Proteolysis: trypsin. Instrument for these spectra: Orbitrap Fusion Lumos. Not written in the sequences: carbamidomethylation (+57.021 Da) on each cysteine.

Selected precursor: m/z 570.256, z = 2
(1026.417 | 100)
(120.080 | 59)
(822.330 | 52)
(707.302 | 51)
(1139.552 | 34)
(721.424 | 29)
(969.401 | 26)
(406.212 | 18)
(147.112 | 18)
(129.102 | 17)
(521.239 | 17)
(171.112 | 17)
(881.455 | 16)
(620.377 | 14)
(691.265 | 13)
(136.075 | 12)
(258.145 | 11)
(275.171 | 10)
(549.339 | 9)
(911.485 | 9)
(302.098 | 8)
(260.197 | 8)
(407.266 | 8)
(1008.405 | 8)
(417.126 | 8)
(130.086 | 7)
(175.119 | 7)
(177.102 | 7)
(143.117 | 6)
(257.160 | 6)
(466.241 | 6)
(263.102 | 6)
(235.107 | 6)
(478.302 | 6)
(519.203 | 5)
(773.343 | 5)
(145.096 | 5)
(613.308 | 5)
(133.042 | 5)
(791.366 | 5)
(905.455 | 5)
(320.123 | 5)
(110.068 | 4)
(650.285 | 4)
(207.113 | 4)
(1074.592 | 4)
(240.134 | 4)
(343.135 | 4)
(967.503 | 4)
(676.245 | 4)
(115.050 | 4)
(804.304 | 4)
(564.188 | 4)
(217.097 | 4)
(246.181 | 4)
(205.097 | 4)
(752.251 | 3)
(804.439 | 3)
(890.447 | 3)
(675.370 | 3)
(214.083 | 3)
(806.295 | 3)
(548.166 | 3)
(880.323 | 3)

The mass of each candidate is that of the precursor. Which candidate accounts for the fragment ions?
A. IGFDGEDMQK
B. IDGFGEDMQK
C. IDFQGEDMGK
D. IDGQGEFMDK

Answer A: IGFDGEDMQK. The b and y ion matches total 10 for A, 7 for B, 2 for C and 2 for D.

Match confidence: very high
Fragment annotation:
m/z 147.112: y1 +K
m/z 275.171: y2 +Q
m/z 406.212: y3 +M
m/z 521.239: y4 +D
m/z 650.285: y5 +E
m/z 707.302: y6 +G
m/z 822.330: y7 +D
m/z 969.401: y8 +F
m/z 1026.417: y9 +G
m/z 171.112: b2 +IG
m/z 129.102: y1-H2O
m/z 130.086: y1-NH3
m/z 257.160: y2-H2O
m/z 258.145: y2-NH3
m/z 1008.405: y9-H2O
m/z 143.117: a2
m/z 177.102: int. GF-CO
m/z 205.097: int. GF
m/z 235.107: int. FD-CO
m/z 263.102: int. FD
m/z 302.098: int. DGE
m/z 320.123: int. GFD
m/z 417.126: int. DGED
m/z 120.080: imm(F)
Probable co-eluting peptide: GGGSCTAAAFLK (2+, m/z 570.28): b2 115.050, y2 260.197, y3 407.266, y4 478.302, y5 549.339, y6 620.377, y7 721.424, y8 881.455